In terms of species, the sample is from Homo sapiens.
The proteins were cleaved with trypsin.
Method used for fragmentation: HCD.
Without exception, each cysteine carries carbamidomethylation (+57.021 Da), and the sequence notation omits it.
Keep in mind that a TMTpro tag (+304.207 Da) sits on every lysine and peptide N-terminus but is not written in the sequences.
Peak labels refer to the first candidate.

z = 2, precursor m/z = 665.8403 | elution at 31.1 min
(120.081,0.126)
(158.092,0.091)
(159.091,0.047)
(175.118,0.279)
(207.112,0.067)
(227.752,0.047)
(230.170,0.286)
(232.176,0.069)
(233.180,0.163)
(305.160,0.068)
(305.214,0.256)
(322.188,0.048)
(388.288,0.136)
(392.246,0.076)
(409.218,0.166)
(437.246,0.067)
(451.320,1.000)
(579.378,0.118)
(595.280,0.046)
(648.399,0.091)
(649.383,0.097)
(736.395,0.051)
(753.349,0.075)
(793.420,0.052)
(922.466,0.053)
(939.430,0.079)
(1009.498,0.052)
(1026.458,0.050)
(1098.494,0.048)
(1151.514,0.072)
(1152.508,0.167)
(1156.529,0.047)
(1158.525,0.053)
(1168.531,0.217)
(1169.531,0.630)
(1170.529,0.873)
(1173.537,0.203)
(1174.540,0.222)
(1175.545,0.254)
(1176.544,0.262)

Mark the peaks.
m/z 120.08: immonium F
m/z 158.09: y1-NH3
m/z 159.09: immonium W
m/z 175.12: y1
m/z 305.16: y2-NH3
m/z 305.21: tag ion
m/z 322.19: y2
m/z 392.25: b1
m/z 409.22: y3
m/z 595.28: y5
m/z 736.40: b4
m/z 753.35: y7
m/z 793.42: b5
m/z 922.47: b6
m/z 939.43: y8
m/z 1009.50: b7

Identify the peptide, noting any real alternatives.
#1 SWGTGESFR, probability 0.99

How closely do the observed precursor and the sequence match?
Using the theoretical m/z of 665.8392, one obtains an error of +1.7 ppm.

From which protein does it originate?
Lamin-B2 (LMNB2, Q03252), residues 553 to 561.

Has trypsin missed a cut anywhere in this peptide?
No missed sites.

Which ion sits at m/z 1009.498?
The m/z 1009.498 peak is b7, meaning the first 7 residues (SWGTGES), charge 1+.